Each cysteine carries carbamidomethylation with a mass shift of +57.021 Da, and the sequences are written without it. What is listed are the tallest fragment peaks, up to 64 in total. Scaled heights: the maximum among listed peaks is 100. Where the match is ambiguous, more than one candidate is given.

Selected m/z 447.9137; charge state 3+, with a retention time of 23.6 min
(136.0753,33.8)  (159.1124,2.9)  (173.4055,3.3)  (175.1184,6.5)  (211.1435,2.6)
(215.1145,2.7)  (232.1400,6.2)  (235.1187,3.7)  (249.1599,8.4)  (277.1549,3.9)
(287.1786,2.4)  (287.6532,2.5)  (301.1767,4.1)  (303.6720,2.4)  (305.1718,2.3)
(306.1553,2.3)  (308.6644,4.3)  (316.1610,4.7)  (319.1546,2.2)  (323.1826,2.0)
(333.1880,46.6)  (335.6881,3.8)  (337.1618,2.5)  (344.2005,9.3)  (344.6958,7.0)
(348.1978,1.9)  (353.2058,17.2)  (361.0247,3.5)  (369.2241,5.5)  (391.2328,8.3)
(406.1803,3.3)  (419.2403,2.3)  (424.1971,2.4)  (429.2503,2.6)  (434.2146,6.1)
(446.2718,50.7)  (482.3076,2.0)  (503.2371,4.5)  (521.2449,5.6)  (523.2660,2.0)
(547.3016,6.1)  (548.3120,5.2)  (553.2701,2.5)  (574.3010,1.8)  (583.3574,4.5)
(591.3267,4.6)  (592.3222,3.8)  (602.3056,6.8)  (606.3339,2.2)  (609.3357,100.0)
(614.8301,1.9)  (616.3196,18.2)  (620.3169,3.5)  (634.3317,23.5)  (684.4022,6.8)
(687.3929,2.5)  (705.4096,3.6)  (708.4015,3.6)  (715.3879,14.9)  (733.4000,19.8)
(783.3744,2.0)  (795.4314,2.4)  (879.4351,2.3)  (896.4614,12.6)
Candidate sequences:
#1 LPHAQSVYLTGR, high
PTMs: none
Monoisotopic mass: 1340.7201 Da
Intensity explained: 77%
Backbone bonds with an ion: 11 of 11
Residues whose order the peaks leave open: none
Interpreted peaks:
immonium Y 136.08
y_1 175.12
b_2 211.14
y_2-17 215.11
y_2 232.14
internal-PH 235.12
internal-YL-28 249.16
internal-YL 277.15
y_5^2+ 305.17
internal-PHA 306.16
b_6-18^2+ 308.66
y_3-17 316.16
y_3 333.19
internal-HAQ 337.16
b_3 348.20
b_4 419.24
internal-HAQS 424.20
y_4-17 429.25
internal-PHAQ 434.21
y_4 446.27
internal-PHAQS 521.24
b_5 547.30
y_5-18 591.33
a_6 606.33
y_5 609.34
y_11^2+ 614.83
b_6-18 616.32
internal-PHAQSV 620.32
b_6 634.33
y_6 708.40
b_7-18 715.39
b_7 733.40
y_7 795.43
b_8-17 879.44
b_8 896.46

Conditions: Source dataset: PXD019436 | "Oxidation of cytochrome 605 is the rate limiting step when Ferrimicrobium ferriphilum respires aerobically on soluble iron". organism=Ferrimicrobium acidiphilum DSM 19497. For digestion, trypsin was used. These are HCD spectra acquired on Orbitrap Fusion.